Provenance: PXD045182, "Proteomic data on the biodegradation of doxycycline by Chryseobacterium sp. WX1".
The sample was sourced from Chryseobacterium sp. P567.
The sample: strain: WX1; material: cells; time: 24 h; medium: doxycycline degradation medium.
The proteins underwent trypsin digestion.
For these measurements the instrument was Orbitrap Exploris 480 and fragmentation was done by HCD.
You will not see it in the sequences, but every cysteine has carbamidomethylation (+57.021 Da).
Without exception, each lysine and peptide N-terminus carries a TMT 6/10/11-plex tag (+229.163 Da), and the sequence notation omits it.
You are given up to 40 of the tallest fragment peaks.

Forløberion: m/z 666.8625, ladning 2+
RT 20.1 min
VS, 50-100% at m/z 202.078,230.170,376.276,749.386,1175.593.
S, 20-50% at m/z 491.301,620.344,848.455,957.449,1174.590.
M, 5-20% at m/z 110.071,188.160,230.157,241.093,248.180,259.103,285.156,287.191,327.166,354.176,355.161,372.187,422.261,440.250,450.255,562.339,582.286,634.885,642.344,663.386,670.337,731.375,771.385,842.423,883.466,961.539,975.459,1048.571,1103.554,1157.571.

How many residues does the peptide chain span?
The peptide has 8 residues.

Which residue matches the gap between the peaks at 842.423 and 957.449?
The observed gap, 115.026, agrees with the residue mass of aspartate (D), 115.027.

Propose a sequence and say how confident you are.
GYGYTADK (confidence 99%)

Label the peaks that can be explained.
* 376.276 = y1
* 491.301 = y2
* 562.339 = y3
* 663.386 = y4
* 883.466 = y6
* 287.191 = b1
* 450.255 = b2
* 670.337 = b4
* 771.385 = b5
* 842.423 = b6
* 957.449 = b7
* 422.261 = a2
* 642.344 = a4
* 230.170 = whole tag

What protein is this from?
non-specific protein-tyrosine kinase (EU348_16755, A0A411DQV5, Chryseobacterium indologenes), residues 763 to 770.

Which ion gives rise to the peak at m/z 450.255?
At m/z 450.255 the ion is b2, which denotes the first 2 residues (GY), charge 1+.

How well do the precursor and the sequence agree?
The theoretical value, m/z 666.8636, yields a relative error of -1.7 ppm.